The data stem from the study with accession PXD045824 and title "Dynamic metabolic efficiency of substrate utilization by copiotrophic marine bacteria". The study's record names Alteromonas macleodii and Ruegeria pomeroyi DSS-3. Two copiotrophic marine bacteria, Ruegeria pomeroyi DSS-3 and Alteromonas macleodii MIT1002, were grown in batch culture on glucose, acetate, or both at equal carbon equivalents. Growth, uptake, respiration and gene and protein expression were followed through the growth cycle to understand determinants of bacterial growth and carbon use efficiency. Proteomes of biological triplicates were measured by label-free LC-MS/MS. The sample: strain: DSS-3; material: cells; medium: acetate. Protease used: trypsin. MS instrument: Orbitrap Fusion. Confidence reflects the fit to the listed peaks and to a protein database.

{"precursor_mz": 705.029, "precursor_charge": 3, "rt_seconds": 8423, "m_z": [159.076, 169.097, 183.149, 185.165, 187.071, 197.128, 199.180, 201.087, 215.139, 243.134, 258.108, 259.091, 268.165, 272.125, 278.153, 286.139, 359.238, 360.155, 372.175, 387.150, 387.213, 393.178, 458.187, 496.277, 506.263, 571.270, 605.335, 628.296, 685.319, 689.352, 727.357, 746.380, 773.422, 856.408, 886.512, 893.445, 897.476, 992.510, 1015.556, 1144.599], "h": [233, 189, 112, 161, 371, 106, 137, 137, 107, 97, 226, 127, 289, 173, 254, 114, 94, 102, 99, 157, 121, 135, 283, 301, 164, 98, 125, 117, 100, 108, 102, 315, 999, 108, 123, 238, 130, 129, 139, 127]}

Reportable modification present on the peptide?
Nope.

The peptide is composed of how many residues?
A total of 20 residues.

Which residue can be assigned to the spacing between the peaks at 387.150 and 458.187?
The gap equals 71.037 and corresponds to alanine (A), which has a residue mass of 71.037.

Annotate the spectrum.
278.153 -> y(2) +MK, 393.178 -> y(3) +D, 506.263 -> y(4) +I, 605.335 -> y(5) +V, 773.422 -> y(7) +PA, 387.213 -> y(7)(2+), 886.512 -> y(8) +L, 1015.556 -> y(9) +E, 1144.599 -> y(10) +E, 187.071 -> b(2) +DA, 258.108 -> b(3) +A, 387.150 -> b(4) +E, 458.187 -> b(5) +A, 571.270 -> b(6) +I, 628.296 -> b(7) +G, 727.357 -> b(8) +V, 856.408 -> b(9) +E, 159.076 -> a(2), 169.097 -> PA internal, 201.087 -> AE internal, 215.139 -> EI-28 internal, 243.134 -> EI internal, 259.091 -> EE internal, 268.165 -> PAV internal, 272.125 -> AAE internal, 286.139 -> GVE internal, 360.155 -> IDM internal, 372.175 -> EIE internal, 496.277 -> PAVID internal

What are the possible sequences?
- DAAEAIGVEIEELPAVIDMK (firm)
Probably co-isolated: IIPVEPFDLVVFGGTGDLAR [z=3] - 359.238 -> y(3), 689.352 -> y(7), 746.380 -> y(8), 893.445 -> y(9), 992.510 -> y(10)